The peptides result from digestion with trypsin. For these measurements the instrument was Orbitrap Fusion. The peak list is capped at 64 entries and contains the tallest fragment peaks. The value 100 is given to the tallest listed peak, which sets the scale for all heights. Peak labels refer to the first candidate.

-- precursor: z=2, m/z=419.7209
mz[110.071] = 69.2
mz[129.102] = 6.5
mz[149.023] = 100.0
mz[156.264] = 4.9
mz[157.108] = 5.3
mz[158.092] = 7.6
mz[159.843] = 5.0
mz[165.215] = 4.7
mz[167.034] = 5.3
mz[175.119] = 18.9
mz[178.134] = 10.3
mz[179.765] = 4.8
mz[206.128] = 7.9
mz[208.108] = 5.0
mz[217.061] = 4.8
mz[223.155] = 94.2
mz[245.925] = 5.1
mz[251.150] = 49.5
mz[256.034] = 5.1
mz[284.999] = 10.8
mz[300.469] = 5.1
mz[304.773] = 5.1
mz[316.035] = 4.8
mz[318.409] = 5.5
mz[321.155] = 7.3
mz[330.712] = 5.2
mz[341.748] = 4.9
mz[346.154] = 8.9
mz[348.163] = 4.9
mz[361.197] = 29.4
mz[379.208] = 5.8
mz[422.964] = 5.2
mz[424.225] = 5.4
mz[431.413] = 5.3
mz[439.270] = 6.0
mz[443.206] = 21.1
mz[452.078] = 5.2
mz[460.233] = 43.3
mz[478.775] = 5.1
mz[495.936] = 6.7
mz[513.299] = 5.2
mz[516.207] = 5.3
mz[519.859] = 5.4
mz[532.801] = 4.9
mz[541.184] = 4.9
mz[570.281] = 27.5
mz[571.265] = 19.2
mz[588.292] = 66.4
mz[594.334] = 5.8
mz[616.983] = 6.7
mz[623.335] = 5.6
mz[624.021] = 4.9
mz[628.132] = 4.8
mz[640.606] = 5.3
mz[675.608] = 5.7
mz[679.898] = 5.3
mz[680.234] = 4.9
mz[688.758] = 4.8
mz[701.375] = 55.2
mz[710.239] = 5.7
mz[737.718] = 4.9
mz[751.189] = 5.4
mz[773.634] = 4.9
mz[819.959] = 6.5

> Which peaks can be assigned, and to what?
y1 = 175.119, y4 = 460.233, y5 = 588.292, y6 = 701.375, b2 = 251.150, b3 = 379.208, y1-H2O = 157.108, y1-NH3 = 158.092, y3-NH3 = 346.154, y4-NH3 = 443.206, y5-NH3 = 571.265, b3-H2O = 361.197, a2 = 223.155, immonium H = 110.071

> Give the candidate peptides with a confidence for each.
1) HIQPGMR: 99%

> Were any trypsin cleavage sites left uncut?
No site was missed.